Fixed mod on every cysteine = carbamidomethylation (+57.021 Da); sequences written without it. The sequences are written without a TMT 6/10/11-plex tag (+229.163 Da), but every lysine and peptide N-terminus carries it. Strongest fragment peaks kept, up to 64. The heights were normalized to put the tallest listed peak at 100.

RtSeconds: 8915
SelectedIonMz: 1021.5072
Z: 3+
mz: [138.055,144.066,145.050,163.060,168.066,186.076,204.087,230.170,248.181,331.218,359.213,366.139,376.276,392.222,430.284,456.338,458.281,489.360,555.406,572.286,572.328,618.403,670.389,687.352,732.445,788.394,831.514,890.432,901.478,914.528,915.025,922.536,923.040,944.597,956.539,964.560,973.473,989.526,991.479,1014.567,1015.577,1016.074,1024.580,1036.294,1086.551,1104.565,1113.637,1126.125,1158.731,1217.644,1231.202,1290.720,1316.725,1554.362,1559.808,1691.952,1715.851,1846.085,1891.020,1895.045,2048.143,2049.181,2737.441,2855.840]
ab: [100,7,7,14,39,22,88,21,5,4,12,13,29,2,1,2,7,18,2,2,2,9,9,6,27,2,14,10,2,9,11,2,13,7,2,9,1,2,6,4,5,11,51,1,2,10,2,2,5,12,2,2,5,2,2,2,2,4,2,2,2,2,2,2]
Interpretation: EVN(+1216.42)DTLLVNELK at M+1 (confidence 90%)
Calculated mass: 3060.4889 Da | Bond coverage: 11 of 11 | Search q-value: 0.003 | Residues whose order the peaks leave open: none
Identified fragments: y1 at 376.28, y2 at 489.36, y3 at 618.40, y4 at 732.45, y5 at 831.51, y6 at 944.60, y8 at 1158.73, b1 at 359.21, b2 at 458.28, b3 at 572.33, b4 at 687.35, b5 at 788.39, b6 at 901.48, b7 at 1014.57, b8 at 1113.64, a1 at 331.22, a2 at 430.28, HexNAc fragment at 138.06, HexNAc fragment at 144.07, HexNAc-2H2O at 168.07, HexNAc-H2O at 186.08, HexNAc at 204.09, HexHexNAc at 366.14, Y0^2 at 923.04, Y1^2 at 1024.58, Y2^2 at 1126.13, Y1 at 2048.14, tag ion at 230.17, b7 M+1 at 1015.58

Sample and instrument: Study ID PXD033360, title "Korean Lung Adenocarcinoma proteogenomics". This sample is of Homo sapiens origin. Sample details: material: lung tissue; clinical group: never-smoker lung adenocarcinoma without EGFR or ALK alteration; extract: tryptic peptides, high-pH reversed-phase fraction, global proteome; fraction: 3. The peptides come from proteins digested with trypsin. Spectra were recorded on Q Exactive using HCD fragmentation.